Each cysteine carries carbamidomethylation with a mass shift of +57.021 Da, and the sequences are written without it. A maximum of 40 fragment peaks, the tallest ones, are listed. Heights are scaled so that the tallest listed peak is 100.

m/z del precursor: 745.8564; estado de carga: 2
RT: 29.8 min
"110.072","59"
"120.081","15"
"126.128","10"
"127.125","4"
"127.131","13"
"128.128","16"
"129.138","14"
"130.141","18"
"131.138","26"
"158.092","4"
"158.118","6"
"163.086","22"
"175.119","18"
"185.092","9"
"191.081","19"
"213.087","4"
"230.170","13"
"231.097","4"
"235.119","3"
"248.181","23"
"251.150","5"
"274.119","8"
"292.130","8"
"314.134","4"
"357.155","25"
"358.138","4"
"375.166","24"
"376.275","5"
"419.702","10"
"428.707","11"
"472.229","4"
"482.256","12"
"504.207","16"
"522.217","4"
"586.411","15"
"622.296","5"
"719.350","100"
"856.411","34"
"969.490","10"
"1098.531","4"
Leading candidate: (+43.01)-FTTEIHPSCVTR
Estimated confidence: 0.99
Molecular formula: C63H99N19O21S | Calculated monoisotopic mass: 1489.6984 Da | Precursor error: -0.1 ppm | Bonds covered: 8 of 11 | Organism: Homo sapiens | Observed mass: 1489.698 Da
Annotation: 175.119 (y1+) | 622.296 (y5+) | 719.350 (y6+) | 856.411 (y7+) | 428.707 (y7++) | 969.490 (y8+) | 1098.531 (y9+) | 191.081 (b1+) | 292.130 (b2+) | 522.217 (b4+) | 158.092 (y1-NH3+) | 419.702 (y7-H2O++) | 274.119 (b2-H2O+) | 375.166 (b3-H2O+) | 504.207 (b4-H2O+) | 163.086 (a1+) | 185.092 (internal PS) | 213.087 (internal TE-H2O) | 231.097 (internal TE) | 235.119 (internal HP) | 251.150 (internal IH) | 110.072 (immonium H) | 120.081 (immonium F)

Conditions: The specimen is from Homo sapiens. FASP tryptic digestion, TMT-10plex labelling, pooled and separated by HiRIEF isoelectric focusing (IPG strips), fractions run on nano C18 LC with Q Exactive, HCD MS/MS top 5. Sample conditions: strain: U1810; material: lung cancer cell line cells; time: 32 h after transfection; method: TMT-10plex, HiRIEF, Q Exactive. For digestion, trypsin was used. Fragmentation: HCD.